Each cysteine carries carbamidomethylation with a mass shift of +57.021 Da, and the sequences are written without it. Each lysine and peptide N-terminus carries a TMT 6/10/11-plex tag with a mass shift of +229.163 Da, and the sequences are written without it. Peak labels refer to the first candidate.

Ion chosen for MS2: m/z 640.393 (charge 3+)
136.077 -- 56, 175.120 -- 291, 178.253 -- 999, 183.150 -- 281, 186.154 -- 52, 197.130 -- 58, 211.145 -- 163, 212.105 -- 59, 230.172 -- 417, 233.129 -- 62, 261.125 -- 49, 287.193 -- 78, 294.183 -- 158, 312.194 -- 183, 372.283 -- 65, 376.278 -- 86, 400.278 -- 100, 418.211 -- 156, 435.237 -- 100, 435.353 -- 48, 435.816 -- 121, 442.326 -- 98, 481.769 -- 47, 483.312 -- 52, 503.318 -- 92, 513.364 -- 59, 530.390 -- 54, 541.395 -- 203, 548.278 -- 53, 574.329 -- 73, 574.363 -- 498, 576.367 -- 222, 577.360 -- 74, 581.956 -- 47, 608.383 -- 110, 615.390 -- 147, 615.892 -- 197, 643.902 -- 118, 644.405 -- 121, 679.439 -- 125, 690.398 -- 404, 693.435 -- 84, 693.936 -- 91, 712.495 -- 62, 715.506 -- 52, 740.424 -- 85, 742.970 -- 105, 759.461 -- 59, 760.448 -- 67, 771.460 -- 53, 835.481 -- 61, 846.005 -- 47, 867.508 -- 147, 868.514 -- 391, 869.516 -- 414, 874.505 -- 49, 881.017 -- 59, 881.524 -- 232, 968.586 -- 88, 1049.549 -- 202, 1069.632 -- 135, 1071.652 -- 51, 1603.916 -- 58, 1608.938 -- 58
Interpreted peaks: 136.08 [imm Y], 175.12 [y1+], 230.17 [whole tag], 287.19 [b1+], 372.28 [a2+], 400.28 [b2+], 418.21 [y3-NH3+], 435.24 [y3+], 435.82 [b4++], 513.36 [b3+], 615.39 [b7++], 615.89 [b7++ iso1], 643.90 [b8++], 644.41 [b8++ iso1], 690.40 [y6+], 693.44 [b9++], 693.94 [b9++ iso1], 742.97 [b10++], 760.45 [y11++], 1049.55 [y9+]
Best hit: GILKPFDGVVPYR
Confidence in the match: 99%
Modified residues: only the fixed ones; Matched intensity: 33%; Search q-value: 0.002; Observed mass: 1918.157 Da; Termini: one end was not made by the enzyme; Order not fixed by the main ion series: P5-D7, P11-Y12

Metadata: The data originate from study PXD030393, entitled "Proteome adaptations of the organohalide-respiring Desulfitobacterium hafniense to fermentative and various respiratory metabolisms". The sample was obtained from Desulfitobacterium hafniense DCB-2. Recorded for this sample: strain: DCB-2; material: cells; extract: OFF-Gel peptide fraction; fraction: 12. Digestion enzyme: trypsin. Acquisition: HCD on Orbitrap Fusion Lumos.